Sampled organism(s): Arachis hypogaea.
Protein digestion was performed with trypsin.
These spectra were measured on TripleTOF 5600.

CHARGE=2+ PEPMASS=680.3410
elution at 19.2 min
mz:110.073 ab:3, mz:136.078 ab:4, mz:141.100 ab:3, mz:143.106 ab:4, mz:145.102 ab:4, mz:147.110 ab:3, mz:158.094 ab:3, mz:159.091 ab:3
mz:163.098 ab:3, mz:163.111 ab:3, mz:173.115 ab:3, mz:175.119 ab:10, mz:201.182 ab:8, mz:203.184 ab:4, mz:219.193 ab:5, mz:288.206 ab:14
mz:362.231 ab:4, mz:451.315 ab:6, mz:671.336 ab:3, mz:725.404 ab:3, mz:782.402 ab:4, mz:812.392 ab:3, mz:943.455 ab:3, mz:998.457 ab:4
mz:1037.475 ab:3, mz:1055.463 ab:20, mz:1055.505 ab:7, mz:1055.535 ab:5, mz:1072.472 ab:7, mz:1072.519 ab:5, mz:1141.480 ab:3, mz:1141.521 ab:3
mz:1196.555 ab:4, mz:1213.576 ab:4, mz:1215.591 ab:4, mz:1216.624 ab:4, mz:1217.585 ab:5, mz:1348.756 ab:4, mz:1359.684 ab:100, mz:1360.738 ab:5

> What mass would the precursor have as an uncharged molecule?
The value is 1358.667 Da, the product of (m/z − 1.00728) and 2.

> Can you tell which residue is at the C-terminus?
Arginine [R].

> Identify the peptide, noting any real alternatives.
(itraq8)-GSEFSMELR, probability 98%

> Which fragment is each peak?
ion	m/z
y1	175.12
y2	288.21
y6	782.40
y8	998.46
b1	362.23
b6	943.46
b7	1072.47
y1-NH3	158.09
precursor-H2O²⁺	671.34
precursor	1359.68

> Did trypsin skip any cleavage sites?
No, none.

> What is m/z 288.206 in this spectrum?
m/z 288.206 corresponds to y2, i.e. the last 2 residues (LR), charge 1+.

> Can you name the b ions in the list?
b1, b6 and b7.

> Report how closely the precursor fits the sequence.
Since the calculated m/z is 680.3476, the error works out to -9.7 ppm.